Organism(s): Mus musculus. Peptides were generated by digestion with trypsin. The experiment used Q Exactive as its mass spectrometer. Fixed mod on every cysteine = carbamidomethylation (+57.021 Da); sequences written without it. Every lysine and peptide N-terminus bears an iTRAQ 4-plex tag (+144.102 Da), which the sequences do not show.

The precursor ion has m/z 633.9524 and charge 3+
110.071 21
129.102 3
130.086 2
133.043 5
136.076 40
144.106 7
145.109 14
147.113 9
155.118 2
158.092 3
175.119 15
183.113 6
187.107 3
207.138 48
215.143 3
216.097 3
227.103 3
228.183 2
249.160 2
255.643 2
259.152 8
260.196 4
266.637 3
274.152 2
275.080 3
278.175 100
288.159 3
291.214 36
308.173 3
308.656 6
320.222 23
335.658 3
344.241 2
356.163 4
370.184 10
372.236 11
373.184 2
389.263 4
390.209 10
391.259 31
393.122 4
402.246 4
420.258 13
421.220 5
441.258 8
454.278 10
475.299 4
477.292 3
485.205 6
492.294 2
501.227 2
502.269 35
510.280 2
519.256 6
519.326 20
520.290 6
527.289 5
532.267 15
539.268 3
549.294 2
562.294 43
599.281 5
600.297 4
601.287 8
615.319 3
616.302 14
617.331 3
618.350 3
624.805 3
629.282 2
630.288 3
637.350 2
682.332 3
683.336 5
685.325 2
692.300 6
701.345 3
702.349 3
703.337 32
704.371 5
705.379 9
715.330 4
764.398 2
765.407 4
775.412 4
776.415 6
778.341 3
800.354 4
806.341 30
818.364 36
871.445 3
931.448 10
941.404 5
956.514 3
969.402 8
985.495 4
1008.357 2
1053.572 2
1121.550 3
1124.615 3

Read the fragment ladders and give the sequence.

The precursor ion at m/z 633.9524 carries charge 3+, so its neutral mass is 1898.835 Da.

Starting from water plus a proton (19.018), the y series reads from the C-terminus:
y1 175.119: +156.101 = R
y3 390.209: +215.090 = tentatively N + T, or Q + S, order unknown
y4 519.256: +129.047 = E
y5 616.302: +97.046 = P
y6 703.337: +87.035 = S
y7 818.364: +115.027 = D
y8 931.448: +113.084 = L/I
What is left from the last y ion to MH+: 968.39 = a gap (residues unknown)

b series (read from the N-terminus; start 1.007, a proton):
b1 259.152: +258.145 = N with the terminal +144.10
b2 372.236: +113.084 = L/I
b3 532.267: +160.031 = C(+57.02)
b4 692.300: +160.033 = C(+57.02)
b5 806.341: +114.041 = N
b6 969.402: +163.061 = Y

Result: NLCCNYLDSPE(215.090 Da)R, incomplete where a mass is shown. L is written for L/I.

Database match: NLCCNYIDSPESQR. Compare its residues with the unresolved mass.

SQ accounts for the 215.090 gap (calc. 215.091).
Total: 1898.837 Da calculated, 1898.835 Da from the precursor.

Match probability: 0.99
Fragment assignments: C(cam) immonium = 133.043, Y immonium = 136.076, whole tag = 145.109, y(1)-17 = 158.092, y(1) = 175.119, b(1) = 259.152, y(5)(2+) = 308.656, a(2) = 344.241, b(2) = 372.236, y(3)-17 = 373.184, y(3) = 390.209, y(4) = 519.256, b(3) = 532.267, y(5)-17 = 599.281, y(5) = 616.302, y(6)-18 = 685.325, b(4) = 692.300, y(6) = 703.337, a(5) = 778.341, y(7)-18 = 800.354, b(5) = 806.341, y(7) = 818.364, y(8) = 931.448, a(6) = 941.404, b(6) = 969.402